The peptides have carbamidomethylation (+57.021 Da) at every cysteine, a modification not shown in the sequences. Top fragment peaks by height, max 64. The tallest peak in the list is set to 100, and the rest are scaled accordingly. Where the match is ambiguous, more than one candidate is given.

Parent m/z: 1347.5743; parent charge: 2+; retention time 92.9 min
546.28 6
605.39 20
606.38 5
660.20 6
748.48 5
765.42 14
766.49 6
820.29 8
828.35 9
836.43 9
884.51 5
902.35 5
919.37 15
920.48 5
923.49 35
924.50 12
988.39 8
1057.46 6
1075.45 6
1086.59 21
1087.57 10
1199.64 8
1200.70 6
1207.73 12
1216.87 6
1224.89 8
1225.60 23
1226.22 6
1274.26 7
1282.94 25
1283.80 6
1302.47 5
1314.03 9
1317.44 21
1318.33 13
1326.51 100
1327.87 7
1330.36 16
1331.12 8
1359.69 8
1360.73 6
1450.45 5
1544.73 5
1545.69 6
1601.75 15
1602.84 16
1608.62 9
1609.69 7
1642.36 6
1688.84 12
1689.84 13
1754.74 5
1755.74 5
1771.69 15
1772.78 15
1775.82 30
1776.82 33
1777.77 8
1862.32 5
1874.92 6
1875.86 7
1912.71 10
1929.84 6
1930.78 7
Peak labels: 605.39 [y5]; 765.42 [y6]; 836.43 [y7]; 923.49 [y8]; 1086.59 [y9]; 1199.64 [y10]; 1359.69 [y11]; 1544.73 [y13]; 1601.75 [y14]; 1688.84 [y15]; 1775.82 [y16]; 1874.92 [y17]; 1282.94 [y22(2+)]; 546.28 [b4]; 660.20 [b5]; 820.29 [b6]; 919.37 [b7]; 1608.62 [b14]; 1771.69 [b15]; 1929.84 [b17]; 902.35 [b7-NH3]; 988.39 [b8-H2O]; 1075.45 [b9-H2O]; 1317.44 [b12-H2O]; 1754.74 [b15-NH3]; 1912.71 [b17-NH3]; 606.38 [y5 13C]; 766.49 [y6 13C]; 920.48 [b7 13C]; 924.50 [y8 13C]; 1087.57 [y9 13C]; 1200.70 [y10 13C]; 1318.33 [b12-H2O 13C]; 1360.73 [y11 13C]; 1545.69 [y13 13C]; 1602.84 [y14 13C]; 1609.69 [b14 13C]; 1689.84 [y15 13C]; 1755.74 [b15-NH3 13C]; 1772.78 [b15 13C]; 1776.82 [y16 13C]; 1875.86 [y17 13C]; 1930.78 [b17 13C]
Peptide matches:
* [Carbamyl]-SDHYNCVSSGGQCLYSACPIFTK (confidence 85%)
Chemical formula: C113H168N32O39S3 | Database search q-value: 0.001 | Organism: Homo sapiens | Neutral mass: 2693.134 Da | Stretches of unproven order: D2-Y4, G11-Q12, P19-K23

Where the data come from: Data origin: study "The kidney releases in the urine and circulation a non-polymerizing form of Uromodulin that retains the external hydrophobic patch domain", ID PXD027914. This sample is of Homo sapiens origin. Recorded for this sample: method: Orbitrap Fusion Lumos, trypsin digest, CID. Proteolysis: trypsin. The fragments were produced by CID. Low-resolution MS/MS; allow 0.5 m/z on fragment masses.